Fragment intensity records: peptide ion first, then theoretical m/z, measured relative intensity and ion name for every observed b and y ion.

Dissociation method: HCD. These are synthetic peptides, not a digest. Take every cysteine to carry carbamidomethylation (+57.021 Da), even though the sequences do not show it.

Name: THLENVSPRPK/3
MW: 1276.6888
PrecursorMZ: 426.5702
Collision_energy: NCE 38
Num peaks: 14
147.113 81 y1
239.114 602 b2
244.166 147 y2
249.163 66 y4^2
292.679 34 y5^2
352.198 370 b3
400.267 54 y3
481.241 253 b4
497.319 999 y4
584.352 468 y5
595.283 511 b5
683.420 65 y6
694.352 86 b6
797.463 56 y7

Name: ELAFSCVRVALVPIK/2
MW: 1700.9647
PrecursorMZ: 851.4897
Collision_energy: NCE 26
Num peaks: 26
147.113 145 y1
243.134 35 b2
260.197 35 y2
314.171 47 b3
357.250 999 y3
456.318 90 y4
461.239 10 b4
531.774 12 b9^2
567.292 74 b10^2
569.402 13 y5
623.834 87 b11^2
673.368 65 b12^2
694.908 57 y12^2
721.895 36 b13^2
730.426 68 y13^2
786.968 55 y14^2
895.609 31 y8
963.472 11 b8
994.677 12 y9
1133.577 53 b10
1241.740 32 y11
1246.661 114 b11
1345.730 770 b12
1388.808 11 y12
1459.845 10 y13
1555.866 42 b14

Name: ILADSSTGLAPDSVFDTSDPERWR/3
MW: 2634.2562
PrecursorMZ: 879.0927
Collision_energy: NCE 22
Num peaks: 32
175.119 13 y1
227.175 999 b2
259.153 12 y3^2
298.213 286 b3
361.198 7 y2
372.201 137 y5^2
413.239 272 b4
500.271 161 b5
523.754 38 y8^2
581.268 8 y9^2
587.304 91 b6
654.802 12 y10^2
688.351 87 b7
704.336 11 y11^2
743.395 107 y5
745.373 94 b8
747.852 64 y12^2
805.366 14 y13^2
853.892 728 y14^2
858.457 147 b9
889.411 794 y15^2
929.494 104 b10
945.953 229 y16^2
974.463 623 y17^2
1024.987 407 y18^2
1046.501 28 y8
1068.503 312 y19^2
1112.019 266 y20^2
1161.528 8 y9
1169.533 303 y21^2
1205.051 711 y22^2
1261.593 38 y23^2

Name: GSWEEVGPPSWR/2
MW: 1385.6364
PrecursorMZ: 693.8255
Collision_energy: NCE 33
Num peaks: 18
145.061 10 b2
175.119 65 y1
331.140 42 b3
350.182 3 y6^2
361.198 23 y2
448.230 23 y3
460.183 49 b4
545.283 45 y4
589.225 48 b5
642.336 539 y5
665.315 9 y11^2
688.294 15 b6
699.357 999 y6
745.315 11 b7
798.426 400 y7
927.468 284 y8
1056.511 171 y9
1242.590 10 y10

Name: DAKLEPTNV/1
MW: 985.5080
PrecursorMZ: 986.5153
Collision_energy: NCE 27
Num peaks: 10
428.250 141 b4
430.230 542 y4
557.293 999 b5
559.272 136 y5
654.346 55 b6
672.356 84 y6
755.393 106 b7
800.451 85 y7
869.436 138 b8
871.488 62 y8

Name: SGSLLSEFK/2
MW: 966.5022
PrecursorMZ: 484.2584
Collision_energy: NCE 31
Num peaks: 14
145.061 310 b2
147.113 184 y1
232.093 350 b3
294.181 351 y2
312.174 35 y5^2
345.177 94 b4
368.716 33 y6^2
423.224 80 y3
458.261 22 b5
510.256 715 y4
623.340 999 y5
736.424 374 y6
823.456 325 y7
880.477 133 y8

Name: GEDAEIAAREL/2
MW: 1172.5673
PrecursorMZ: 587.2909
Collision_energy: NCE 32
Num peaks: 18
132.102 23 y1
187.071 449 b2
261.145 12 y2
302.098 427 b3
336.706 5 y6^2
373.135 157 b4
417.246 111 y3
488.283 332 y4
502.178 137 b5
559.320 999 y5
615.262 26 b6
672.404 847 y6
686.299 12 b7
801.446 548 y7
872.484 237 y8
913.437 52 b9
987.511 319 y9
1042.480 23 b10

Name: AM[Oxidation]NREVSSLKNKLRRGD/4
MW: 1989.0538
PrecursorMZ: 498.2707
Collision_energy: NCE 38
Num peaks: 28
134.045 63 y1
219.080 42 b2
245.116 45 b4^2
309.637 137 b5^2
347.167 31 y3
359.171 13 b6^2
367.228 27 y9^3
372.727 23 y6^2
396.239 71 y10^3
402.687 10 b7^2
425.249 100 y11^3
429.749 120 y7^2
458.272 17 y12^3
489.224 45 b4
493.796 373 y8^2
550.338 234 y9^2
553.320 138 y14^3
591.334 586 y15^3
593.854 572 y10^2
616.353 34 y5
618.266 271 b5
619.679 178 b16^3
637.370 999 y11^2
640.346 283 y16^3
686.905 123 y12^2
717.335 65 b6
751.426 64 y13^2
891.399 24 b8

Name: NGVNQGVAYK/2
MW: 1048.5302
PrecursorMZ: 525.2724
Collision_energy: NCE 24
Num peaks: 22
136.074 7 imm Y
147.113 112 y1
172.072 292 b2
271.140 494 b3
310.176 125 y2
333.184 2 y6^2
381.213 214 y3
385.183 42 b4
390.206 88 y7^2
439.740 49 y8^2
468.251 54 y9^2
480.282 29 y4
513.242 26 b5
537.303 223 y5
570.263 5 b6
665.362 117 y6
669.331 23 b7
740.369 19 b8
779.405 999 y7
878.473 125 y8
903.432 16 b9
935.495 63 y9

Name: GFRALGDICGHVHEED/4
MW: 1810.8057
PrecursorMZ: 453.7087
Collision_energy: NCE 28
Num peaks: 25
134.045 292 y1
181.103 132 b3^2
205.097 96 b2
216.621 51 b4^2
273.163 98 b5^2
361.198 678 b3
383.162 98 y6^2
392.130 69 y3
432.235 758 b4
491.688 652 y8^2
524.256 59 b10^2
529.189 452 y4
536.579 163 y14^3
545.319 380 b5
548.230 584 y9^2
560.263 169 b15^3
585.602 61 y15^3
602.341 158 b6
605.743 221 y10^2
628.257 150 y5
634.254 999 y11^2
717.368 247 b7
765.316 143 y6
822.338 387 y7
982.368 357 y8

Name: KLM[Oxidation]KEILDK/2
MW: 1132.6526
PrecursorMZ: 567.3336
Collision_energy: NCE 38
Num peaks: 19
147.113 813 y1
242.186 102 b2
262.140 999 y2
375.224 376 y3
380.225 43 b6^2
389.222 109 b3
446.744 76 y7^2
488.308 265 y4
494.281 55 b8^2
503.286 74 y8^2
517.317 103 b4
617.350 239 y5
646.359 149 b5
745.445 293 y6
759.443 187 b6
872.527 113 b7
892.481 205 y7
987.554 119 b8
1005.565 143 y8

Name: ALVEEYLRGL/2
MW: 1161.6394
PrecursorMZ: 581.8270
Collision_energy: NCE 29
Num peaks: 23
132.102 14 y1
185.128 700 b2
189.123 42 y2
284.197 188 b3
311.190 12 y5^2
345.224 157 y3
375.711 4 y6^2
413.239 33 b4
440.232 21 y7^2
458.309 156 y4
487.769 12 b8^2
489.766 134 y8^2
542.282 28 b5
546.308 15 y9^2
621.372 304 y5
705.345 14 b6
750.414 577 y6
818.429 6 b7
879.457 999 y7
974.531 38 b8
978.525 643 y8
1031.552 14 b9
1091.609 13 y9